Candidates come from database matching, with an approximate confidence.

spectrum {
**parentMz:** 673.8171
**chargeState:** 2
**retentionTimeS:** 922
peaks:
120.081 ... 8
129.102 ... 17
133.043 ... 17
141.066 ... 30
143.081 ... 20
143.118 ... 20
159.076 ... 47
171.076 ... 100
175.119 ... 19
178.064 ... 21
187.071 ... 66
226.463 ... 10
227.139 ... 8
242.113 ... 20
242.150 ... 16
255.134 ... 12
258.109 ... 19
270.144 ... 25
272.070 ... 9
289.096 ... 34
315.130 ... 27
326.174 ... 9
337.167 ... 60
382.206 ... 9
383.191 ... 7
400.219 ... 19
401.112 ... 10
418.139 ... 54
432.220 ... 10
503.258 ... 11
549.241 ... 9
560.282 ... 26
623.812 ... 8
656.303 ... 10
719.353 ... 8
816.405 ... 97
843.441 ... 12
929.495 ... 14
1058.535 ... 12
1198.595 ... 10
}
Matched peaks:
y5 549.241
y7 719.353
y8 816.405
y9 929.495
y10 1058.535
b2 289.096
b3 418.139
y1-H2O 129.102
b2-NH3 272.070
b3-NH3 401.112
a1 133.043
Likeliest peptide: C(cam)QELPGLC(cam)QGGK
Match probability: 85%
Modifications: carbamidomethylation on C1 and carbamidomethylation on C8
Bonds covered: 5 of 11
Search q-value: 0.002
From protein: Fibrillin-1 (FBN1, P35555)
Position in protein: 1610-1621
Cleavage: one end was not made by the enzyme
Order taken from the database: C1-Q2, G6-L7, C8-K12

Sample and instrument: Species sampled: Homo sapiens. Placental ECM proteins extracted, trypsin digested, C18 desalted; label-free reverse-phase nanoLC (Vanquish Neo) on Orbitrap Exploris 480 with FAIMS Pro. Experimental condition: material: decellularized placental extracellular matrix. The protein sample was treated with trypsin for digestion. Instrument for these spectra: Orbitrap Exploris 480.